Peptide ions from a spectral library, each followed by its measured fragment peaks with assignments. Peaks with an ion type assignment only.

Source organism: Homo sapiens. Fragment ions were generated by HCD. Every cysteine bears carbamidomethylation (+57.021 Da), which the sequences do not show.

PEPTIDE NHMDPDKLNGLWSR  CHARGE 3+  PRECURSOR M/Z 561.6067
845.465:485 "y7"
828.442:81 "y7-NH3"
732.378:999 "y6"
715.351:129 "y6-NH3"
710.257:224 "b6"
693.235:48 "b6-NH3"
618.336:488 "y5"
593.324:283 "y10 2+"
498.176:522 "b4"
487.283:118 "y8 2+"
481.149:373 "b4-NH3"
454.266:129 "PDKL internal"
448.229:321 "y3"
431.203:59 "y3-NH3"
383.148:194 "b3"
366.124:115 "b3-NH3"
365.138:97 "b3-H2O"
341.181:150 "PDK internal"
262.151:56 "y2"
252.109:841 "b2"
235.083:798 "b2-NH3"
213.087:102 "DP internal"
175.119:173 "y1"
110.072:181 "imm(H)"
Certainty: firm

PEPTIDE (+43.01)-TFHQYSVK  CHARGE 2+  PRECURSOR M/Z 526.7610
789.334:96 "b6-H2O"
761.397:204 "y6"
720.312:97 "b5"
624.337:186 "y5"
607.308:106 "y5-NH3"
606.326:89 "y5-H2O"
557.248:258 "b4"
516.221:87 "HQYS internal"
496.278:183 "y4"
429.189:318 "b3"
413.194:111 "FHQ internal"
411.178:89 "b3-H2O"
401.194:92 "a3"
333.214:152 "y3"
285.135:188 "FH internal"
266.125:312 "HQ internal"
246.182:132 "y2"
147.113:692 "y1"
145.061:112 "b1"
136.076:185 "imm(Y)"
130.087:697 "y1-NH3"
129.103:566 "y1-H2O"
120.081:658 "imm(F)"
110.072:999 "imm(H)"
Certainty: firm

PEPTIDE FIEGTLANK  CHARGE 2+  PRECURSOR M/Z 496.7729
845.475:74 "y8"
732.390:999 "b7"
714.379:150 "b7-H2O"
603.347:247 "y6"
546.326:25 "y5"
487.772:14 "precursor-H2O 2+"
445.278:31 "y4"
423.241:24 "y8 2+"
390.203:31 "b3"
332.194:58 "y3"
315.166:10 "y3-NH3"
261.160:331 "b2"
243.133:15 "IE internal"
233.165:877 "a2"
215.140:11 "TL internal"
147.113:21 "y1"
129.103:28 "y1-H2O"
120.081:270 "imm(F)"
Certainty: firm

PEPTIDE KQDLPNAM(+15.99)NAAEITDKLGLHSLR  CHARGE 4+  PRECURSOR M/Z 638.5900
1139.646:200 "y10"
923.575:221 "y8"
795.484:497 "y7"
767.404:261 "b7"
726.909:331 "y13 2+"
696.373:289 "b6"
691.390:194 "y12 2+"
682.399:997 "y6"
626.876:284 "y11 2+"
570.330:287 "y10 2+"
512.293:241 "y4"
485.271:337 "b4"
462.292:206 "y8 2+"
175.119:479 "y1"
120.081:999 "b2-H2O 2+"
110.072:998 "imm(H)"
101.071:191 "imm(Q)"
Certainty: firm